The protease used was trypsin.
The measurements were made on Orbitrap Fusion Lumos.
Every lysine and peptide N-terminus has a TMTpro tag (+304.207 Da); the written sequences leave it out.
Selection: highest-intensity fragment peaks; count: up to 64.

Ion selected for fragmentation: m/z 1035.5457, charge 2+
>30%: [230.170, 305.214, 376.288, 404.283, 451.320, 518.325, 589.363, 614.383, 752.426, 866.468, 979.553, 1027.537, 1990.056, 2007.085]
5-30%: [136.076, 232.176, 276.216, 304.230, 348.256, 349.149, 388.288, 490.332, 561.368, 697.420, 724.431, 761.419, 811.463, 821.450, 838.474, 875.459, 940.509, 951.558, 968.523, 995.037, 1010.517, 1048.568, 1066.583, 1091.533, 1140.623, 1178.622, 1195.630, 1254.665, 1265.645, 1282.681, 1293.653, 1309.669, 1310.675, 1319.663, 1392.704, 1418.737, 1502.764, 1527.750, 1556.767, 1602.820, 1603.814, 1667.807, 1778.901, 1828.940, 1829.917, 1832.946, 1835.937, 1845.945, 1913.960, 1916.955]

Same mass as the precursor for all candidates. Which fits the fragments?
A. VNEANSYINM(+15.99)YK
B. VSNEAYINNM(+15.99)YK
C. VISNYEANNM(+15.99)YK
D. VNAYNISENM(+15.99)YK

The answer is VNAYNISENM(+15.99)YK, option D. b and y ions that find a matching peak: 8 for A, 8 for B, 7 for C and 14 for D.

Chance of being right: 0.99
What each peak is:
451.320  y1
614.383  y2
761.419  y3
875.459  y4
1091.533  y6
404.283  b1
518.325  b2
589.363  b3
752.426  b4
866.468  b5
979.553  b6
1066.583  b7
1195.630  b8
1309.669  b9
697.420  y3-CH4SO
811.463  y4-CH4SO
940.509  y5-CH4SO
1027.537  y6-CH4SO
1140.623  y7-CH4SO
1254.665  y8-CH4SO
1048.568  b7-H2O
1392.704  b10-CH4SO
376.288  a1
490.332  a2
561.368  a3
724.431  a4
838.474  a5
951.558  a6
349.149  int NAY
136.076  Imm-Y
305.214  cleaved tag